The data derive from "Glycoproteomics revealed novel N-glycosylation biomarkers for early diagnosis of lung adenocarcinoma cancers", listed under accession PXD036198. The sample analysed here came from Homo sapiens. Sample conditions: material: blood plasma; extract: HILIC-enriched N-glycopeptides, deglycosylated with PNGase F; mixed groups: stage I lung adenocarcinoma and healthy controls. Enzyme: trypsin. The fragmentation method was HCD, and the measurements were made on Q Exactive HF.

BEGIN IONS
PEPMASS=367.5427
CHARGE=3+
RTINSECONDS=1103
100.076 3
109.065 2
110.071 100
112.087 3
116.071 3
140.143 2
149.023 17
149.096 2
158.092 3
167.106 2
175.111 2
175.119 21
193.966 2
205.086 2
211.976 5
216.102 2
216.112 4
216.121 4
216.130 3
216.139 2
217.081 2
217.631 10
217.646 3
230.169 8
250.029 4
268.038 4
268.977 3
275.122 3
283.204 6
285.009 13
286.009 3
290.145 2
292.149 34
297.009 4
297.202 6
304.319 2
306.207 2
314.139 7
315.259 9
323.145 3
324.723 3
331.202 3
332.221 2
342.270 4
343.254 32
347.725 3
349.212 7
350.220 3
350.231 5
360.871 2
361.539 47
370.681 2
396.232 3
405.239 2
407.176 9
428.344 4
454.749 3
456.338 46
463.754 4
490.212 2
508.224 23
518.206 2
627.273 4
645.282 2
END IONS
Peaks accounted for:
175.12 → y1
290.15 → y2
508.22 → y4
645.28 → y5
323.15 → y5^2+
343.25 → b1
456.34 → b2
297.20 → b3^2+
463.75 → b6^2+
158.09 → y1-17
490.21 → y4-18
627.27 → y5-18
314.14 → y5-18^2+
370.68 → y6-18^2+
454.75 → b6-18^2+
315.26 → a1
428.34 → a2
361.54 → precursor-18^3+
110.07 → H immonium
112.09 → R-17 immonium
230.17 → whole tag
Potential peptides:
1. (+229.16)-ILHSMDR (confidence 0.85)
Matched intensity: 63%
Source protein: Mitochondrial adenyl nucleotide antiporter SLC25A23 (SLC25A23, Q9BV35)
Residues: 121-127
Protein's organism: Homo sapiens
Precursor neutral mass: 1099.606 Da
Order not fixed by the main ion series: S4-M5